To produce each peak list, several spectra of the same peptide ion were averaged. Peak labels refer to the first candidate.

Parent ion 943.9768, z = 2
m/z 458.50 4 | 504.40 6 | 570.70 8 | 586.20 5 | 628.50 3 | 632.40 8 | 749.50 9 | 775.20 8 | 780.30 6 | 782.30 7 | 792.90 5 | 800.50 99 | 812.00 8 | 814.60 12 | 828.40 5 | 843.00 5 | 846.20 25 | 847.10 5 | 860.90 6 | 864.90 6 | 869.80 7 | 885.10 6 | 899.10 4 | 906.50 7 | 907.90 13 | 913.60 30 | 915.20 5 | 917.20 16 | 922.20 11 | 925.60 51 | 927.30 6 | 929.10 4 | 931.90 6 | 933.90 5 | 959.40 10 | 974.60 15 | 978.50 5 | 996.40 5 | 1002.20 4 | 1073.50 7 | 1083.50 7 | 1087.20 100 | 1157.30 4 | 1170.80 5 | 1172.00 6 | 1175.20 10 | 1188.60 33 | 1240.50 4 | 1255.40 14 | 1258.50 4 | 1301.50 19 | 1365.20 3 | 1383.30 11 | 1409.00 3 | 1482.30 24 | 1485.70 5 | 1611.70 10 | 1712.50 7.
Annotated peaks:
y4: 504.40
y6: 632.40
y8: 800.50
y9: 913.60
y10: 1073.50
y11: 1188.60
y12: 1301.50
y14: 1485.70
y16(2+): 843.00
b6: 586.20
b8: 814.60
b9: 974.60
b10: 1087.20
b12: 1255.40
b14: 1383.30
b16: 1611.70
y8-H2O: 782.30
Ranked matches:
1. MAAQALLDC[+57.0215]LPAGAVETR - 0.99
Mods: carbamidomethylation on C9
Matched intensity: 53%
From protein: mRNA export factor elf1 (elf1, O14134)
Residues: 119-136
Taxon: Schizosaccharomyces pombe
Order taken from the database: M1-A2, A3-Q4, A5-L6, P11-A12, G13-A14, V15-E16, T17-R18

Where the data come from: The sample was sourced from Schizosaccharomyces pombe. Peptide fragmentation: CID. Fragment m/z values are accurate only to about 0.5.